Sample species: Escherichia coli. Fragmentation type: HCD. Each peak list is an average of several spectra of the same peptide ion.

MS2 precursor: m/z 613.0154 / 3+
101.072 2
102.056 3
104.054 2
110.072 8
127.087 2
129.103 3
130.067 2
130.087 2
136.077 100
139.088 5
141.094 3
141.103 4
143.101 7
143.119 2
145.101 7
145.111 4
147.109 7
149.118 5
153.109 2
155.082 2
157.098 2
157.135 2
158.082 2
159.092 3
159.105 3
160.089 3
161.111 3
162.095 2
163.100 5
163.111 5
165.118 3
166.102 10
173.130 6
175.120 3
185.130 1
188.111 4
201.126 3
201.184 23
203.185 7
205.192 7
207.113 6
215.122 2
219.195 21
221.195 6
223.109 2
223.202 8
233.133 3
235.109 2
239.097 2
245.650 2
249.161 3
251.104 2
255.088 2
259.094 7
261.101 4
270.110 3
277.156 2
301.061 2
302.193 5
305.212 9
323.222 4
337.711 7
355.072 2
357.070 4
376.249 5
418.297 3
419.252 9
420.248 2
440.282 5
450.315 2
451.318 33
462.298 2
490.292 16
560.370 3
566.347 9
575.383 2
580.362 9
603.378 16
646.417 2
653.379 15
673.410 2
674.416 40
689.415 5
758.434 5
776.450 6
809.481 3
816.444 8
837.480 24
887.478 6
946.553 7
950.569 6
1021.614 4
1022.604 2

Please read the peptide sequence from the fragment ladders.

From precursor m/z 613.0154 and charge 3+, the neutral mass comes to 1836.024 Da.

y ladder from the C-terminus, baseline water + proton = 19.018:
y1 451.318: +432.300 = K(+304.21)
y2 566.347: +115.029 = D
y3 653.379: +87.032 = S
y4 816.444: +163.065 = Y
y5 887.478: +71.034 = A
Last y -> MH+ (whole peptide): 949.55 = unidentified residues

b ladder, starting at 1.007 for a proton, read from the N-terminus:
b1 419.252: +418.245 = N with the terminal +304.21
b2 490.292: +71.040 = A
b3 603.378: +113.086 = L/I
b4 674.416: +71.038 = A
b5 837.480: +163.064 = Y
b6 950.569: +113.089 = L/I
b7 1021.614: +71.045 = A

The matched peptide reads [iTRAQ8plex]-NALAYLAYSDK[iTRAQ8plex] and has a calculated mass of 1836.024 Da. Note that the steps do not separate L from I.

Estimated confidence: 99%
What each peak is:
ion	m/z
Imm-Y	136.077
b4	674.416
y1	451.318
b5	837.480
b3	603.378
b2	490.292
y3	653.379
b1	419.252
tag ion	305.212
y2	566.347
y4	816.444
b6	950.569
int(AY-CO)	207.113
y5	887.478
b7	1021.614
int(YL-CO)	249.161
a5	809.481
a3	575.383
int(AY)	235.109
int(YL)	277.156
b7 isotope	1022.604
a4	646.417
a2	462.298
int(YS-CO)	223.109
int(YS)	251.104
int(AL-CO)	157.135
int(AL)	185.130